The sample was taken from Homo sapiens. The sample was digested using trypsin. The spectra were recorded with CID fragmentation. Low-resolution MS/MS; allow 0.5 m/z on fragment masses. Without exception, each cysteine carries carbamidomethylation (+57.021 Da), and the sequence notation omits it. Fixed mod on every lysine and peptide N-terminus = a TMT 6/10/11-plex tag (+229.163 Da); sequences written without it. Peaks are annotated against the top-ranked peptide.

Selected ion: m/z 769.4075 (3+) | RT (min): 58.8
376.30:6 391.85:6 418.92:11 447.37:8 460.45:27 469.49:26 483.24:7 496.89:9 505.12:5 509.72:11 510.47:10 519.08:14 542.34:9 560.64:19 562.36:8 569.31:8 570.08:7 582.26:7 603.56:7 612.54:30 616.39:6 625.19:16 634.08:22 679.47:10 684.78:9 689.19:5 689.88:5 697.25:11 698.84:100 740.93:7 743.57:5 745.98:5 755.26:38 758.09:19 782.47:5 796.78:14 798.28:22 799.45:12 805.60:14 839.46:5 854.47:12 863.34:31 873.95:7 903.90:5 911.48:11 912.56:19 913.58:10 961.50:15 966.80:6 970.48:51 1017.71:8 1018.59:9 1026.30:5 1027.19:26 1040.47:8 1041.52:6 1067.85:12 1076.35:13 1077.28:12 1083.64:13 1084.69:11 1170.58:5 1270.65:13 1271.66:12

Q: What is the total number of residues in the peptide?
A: 18 amino acid residues.

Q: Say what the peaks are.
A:
418.92: b5 2+
469.49: b6 2+
483.24: y4
519.08: b7 2+
542.34: a3
569.31: b8 2+
582.26: y5
634.08: b9 2+
697.25: y6
698.84: b10 2+
745.98: b11-H2O 2+
755.26: b11 2+
798.28: y7
799.45: y7 isotope
805.60: b12 2+
863.34: b13 2+
911.48: y8
912.56: b14 2+
970.48: b15 2+
1017.71: b16-H2O 2+
1018.59: b7-H2O
1040.47: y9
1041.52: y9 isotope
1076.35: b17 2+
1270.65: y11
1271.66: y11 isotope

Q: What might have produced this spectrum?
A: LQVEHTVTEEITDVDLVH
Est. probability: 99%

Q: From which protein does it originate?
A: Pyruvate carboxylase, mitochondrial (PC, P11498), residues 329 to 346.

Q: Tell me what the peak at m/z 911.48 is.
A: The peak at m/z 911.48 is assigned to y8, which represents the last 8 residues (ITDVDLVH), charge 1+.

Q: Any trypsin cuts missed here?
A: No, none.

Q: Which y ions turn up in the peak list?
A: y4, y5, y6, y7, y8, y9 and y11.